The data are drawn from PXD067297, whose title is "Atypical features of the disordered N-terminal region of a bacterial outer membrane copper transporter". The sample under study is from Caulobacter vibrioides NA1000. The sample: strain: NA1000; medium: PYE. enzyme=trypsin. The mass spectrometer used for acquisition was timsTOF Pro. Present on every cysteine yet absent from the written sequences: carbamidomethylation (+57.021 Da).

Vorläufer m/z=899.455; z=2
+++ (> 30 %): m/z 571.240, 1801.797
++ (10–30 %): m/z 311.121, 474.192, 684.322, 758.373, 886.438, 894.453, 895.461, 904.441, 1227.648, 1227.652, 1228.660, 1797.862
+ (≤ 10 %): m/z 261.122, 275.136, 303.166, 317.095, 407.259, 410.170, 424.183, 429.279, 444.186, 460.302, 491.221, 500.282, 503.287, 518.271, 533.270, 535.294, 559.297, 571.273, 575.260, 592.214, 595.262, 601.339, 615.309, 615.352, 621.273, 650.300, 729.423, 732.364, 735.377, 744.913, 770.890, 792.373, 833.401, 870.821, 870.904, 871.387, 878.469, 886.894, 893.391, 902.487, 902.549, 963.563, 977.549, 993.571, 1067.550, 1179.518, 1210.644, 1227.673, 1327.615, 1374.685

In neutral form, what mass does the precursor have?
Result 1796.895 Da; calc: (m/z − 1.00728) × 2.

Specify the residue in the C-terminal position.
Glutamate, symbol E.

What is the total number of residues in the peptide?
The peptide has 16 residues.

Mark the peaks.
y2 at 311.121, y3 at 474.192, y4 at 571.240, y5 at 684.322, y7 at 894.453, b5 at 533.270, b7 at 732.364, b8 at 833.401, b9 at 904.441, b12 at 1227.673, b9-H2O at 886.438, b12-NH3 at 1210.644, internal PY at 261.122, internal PYY at 424.183

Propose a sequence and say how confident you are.
LAAYNAQTAPLLPYYE
Certainty: confident, 99%
Also possible: none found

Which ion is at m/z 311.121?
The peak at m/z 311.121 belongs to y2, i.e. the last 2 residues (YE), charge 1+.

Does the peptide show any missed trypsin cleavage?
None were missed.

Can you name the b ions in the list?
b5, b7, b8, b9 and b12.

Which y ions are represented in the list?
y2, y3, y4, y5 and y7.